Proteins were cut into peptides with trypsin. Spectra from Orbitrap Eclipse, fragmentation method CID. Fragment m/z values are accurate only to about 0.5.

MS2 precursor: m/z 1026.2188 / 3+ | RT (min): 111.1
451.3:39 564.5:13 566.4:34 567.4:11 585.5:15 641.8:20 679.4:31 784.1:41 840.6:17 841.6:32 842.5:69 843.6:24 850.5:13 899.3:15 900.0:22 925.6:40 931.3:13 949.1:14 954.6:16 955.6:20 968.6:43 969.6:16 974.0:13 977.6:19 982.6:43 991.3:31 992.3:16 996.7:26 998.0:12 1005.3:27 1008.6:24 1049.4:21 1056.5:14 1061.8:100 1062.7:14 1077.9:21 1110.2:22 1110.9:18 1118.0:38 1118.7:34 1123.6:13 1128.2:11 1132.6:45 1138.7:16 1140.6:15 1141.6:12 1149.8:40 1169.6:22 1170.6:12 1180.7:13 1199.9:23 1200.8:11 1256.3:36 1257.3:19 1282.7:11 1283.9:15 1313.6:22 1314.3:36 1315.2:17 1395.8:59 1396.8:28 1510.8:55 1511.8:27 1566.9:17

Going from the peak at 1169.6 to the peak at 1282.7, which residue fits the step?
For a gap of 113.1, the match is leucine or isoleucine (L/I), with residue mass 113.1.

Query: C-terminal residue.
K (lysine).

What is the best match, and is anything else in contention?
(+304.21)-LDMNYDLLLDPSEINAIYLDK(+304.21)
Estimated confidence: 0.99
Could also be: none

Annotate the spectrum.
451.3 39 y1
564.5 13 unassigned
566.4 34 y2
567.4 11 y2 isotope
585.5 15 unassigned
641.8 20 unassigned
679.4 31 y3
784.1 41 y11^2
840.6 17 unassigned
841.6 32 y12^2
842.5 69 y4
843.6 24 y4 isotope
850.5 13 unassigned
899.3 15 unassigned
900.0 22 unassigned
925.6 40 unassigned
931.3 13 unassigned
949.1 14 unassigned
954.6 16 y14^2
955.6 20 y5
968.6 43 unassigned
969.6 16 unassigned
974.0 13 unassigned
977.6 19 unassigned
982.6 43 unassigned
991.3 31 unassigned
992.3 16 unassigned
996.7 26 unassigned
998.0 12 unassigned
1005.3 27 unassigned
1008.6 24 y6-18
1049.4 21 unassigned
1056.5 14 b6
1061.8 100 b16^2
1062.7 14 unassigned
1077.9 21 unassigned
1110.2 22 unassigned
1110.9 18 unassigned
1118.0 38 b17^2
1118.7 34 unassigned
1123.6 13 y7-17
1128.2 11 unassigned
1132.6 45 unassigned
1138.7 16 unassigned
1140.6 15 y7
1141.6 12 y7 isotope
1149.8 40 unassigned
1169.6 22 b7
1170.6 12 b7 isotope
1180.7 13 unassigned
1199.9 23 b18^2
1200.8 11 unassigned
1256.3 36 b19^2
1257.3 19 unassigned
1282.7 11 b8
1283.9 15 unassigned
1313.6 22 b20^2
1314.3 36 unassigned
1315.2 17 unassigned
1395.8 59 b9
1396.8 28 b9 isotope
1510.8 55 b10
1511.8 27 b10 isotope
1566.9 17 y11

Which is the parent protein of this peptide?
Testican-1 (SPOCK1, Q08629), residues 256 to 276.

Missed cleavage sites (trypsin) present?
None.